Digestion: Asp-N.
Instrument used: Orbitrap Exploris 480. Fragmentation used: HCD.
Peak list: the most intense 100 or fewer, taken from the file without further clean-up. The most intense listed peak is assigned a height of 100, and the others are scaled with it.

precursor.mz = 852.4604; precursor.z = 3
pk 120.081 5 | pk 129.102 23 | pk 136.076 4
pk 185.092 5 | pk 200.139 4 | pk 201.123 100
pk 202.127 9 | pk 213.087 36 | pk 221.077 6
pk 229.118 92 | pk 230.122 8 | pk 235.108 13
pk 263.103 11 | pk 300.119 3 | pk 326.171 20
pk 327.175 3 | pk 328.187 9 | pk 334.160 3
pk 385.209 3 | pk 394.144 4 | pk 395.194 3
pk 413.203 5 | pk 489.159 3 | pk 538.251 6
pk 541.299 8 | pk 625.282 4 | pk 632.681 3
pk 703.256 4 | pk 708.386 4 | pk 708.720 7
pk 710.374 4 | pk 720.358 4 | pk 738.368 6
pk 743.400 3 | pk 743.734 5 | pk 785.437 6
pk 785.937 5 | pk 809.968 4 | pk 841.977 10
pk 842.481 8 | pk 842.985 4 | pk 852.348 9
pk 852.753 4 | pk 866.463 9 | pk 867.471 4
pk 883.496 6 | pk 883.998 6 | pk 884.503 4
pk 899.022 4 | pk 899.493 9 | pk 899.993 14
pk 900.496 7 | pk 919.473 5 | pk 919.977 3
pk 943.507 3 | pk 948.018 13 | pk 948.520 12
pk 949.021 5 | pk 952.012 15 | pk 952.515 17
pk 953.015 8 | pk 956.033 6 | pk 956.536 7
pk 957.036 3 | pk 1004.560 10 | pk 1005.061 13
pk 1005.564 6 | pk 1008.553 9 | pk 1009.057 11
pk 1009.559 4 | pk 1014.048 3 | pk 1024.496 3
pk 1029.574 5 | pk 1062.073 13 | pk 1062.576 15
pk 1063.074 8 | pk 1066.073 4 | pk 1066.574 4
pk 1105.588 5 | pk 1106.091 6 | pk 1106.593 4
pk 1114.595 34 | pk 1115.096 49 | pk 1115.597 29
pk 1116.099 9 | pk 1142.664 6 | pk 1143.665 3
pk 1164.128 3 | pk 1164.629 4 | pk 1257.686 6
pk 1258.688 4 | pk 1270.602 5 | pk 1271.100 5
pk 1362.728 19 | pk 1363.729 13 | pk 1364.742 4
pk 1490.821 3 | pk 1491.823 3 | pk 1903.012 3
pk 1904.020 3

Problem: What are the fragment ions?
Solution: y2 +DS 221.077; y3 +L 334.160; y9 1024.496; y12 +PKL 1362.728; y13 +K 1490.821; y17 1903.012; y17^2 952.012; y18^2 +L 1008.553; y19^2 +D 1066.073; y20^2 +P 1114.595; y20^3 743.400; y21^2 +V 1164.128; b2 +DI 229.118; b3 +V 328.187; y17-NH3^2 943.507; y20-H2O^2 1105.588; a2 201.123; internal-PD-CO 185.092; internal-PD 213.087; internal-PDS 300.119; internal-PDL 326.171; internal-LPDS 413.203; internal-PDLPD 538.251; internal-PDSLK 541.299; internal-PDLPDS 625.282; immonium F 120.081; a2+i 202.127; b2+i 230.122; internal-PDL+i 327.175; y20^3+i 743.734; y17^2+i 952.515; y17^2+2i 953.015; y18^2+i 1009.057; y18^2+2i 1009.559; y19^2+i 1066.574; y20-H2O^2+i 1106.091; y20-H2O^2+2i 1106.593; y20^2+i 1115.096; y20^2+2i 1115.597; y20^2+3i 1116.099; y21^2+i 1164.629; y12+i 1363.729; y12+2i 1364.742; y13+i 1491.823; y17+i 1904.020

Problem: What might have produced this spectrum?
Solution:
* DIVPDLPDSLKPKLKSQAFELDS (firm, 99%)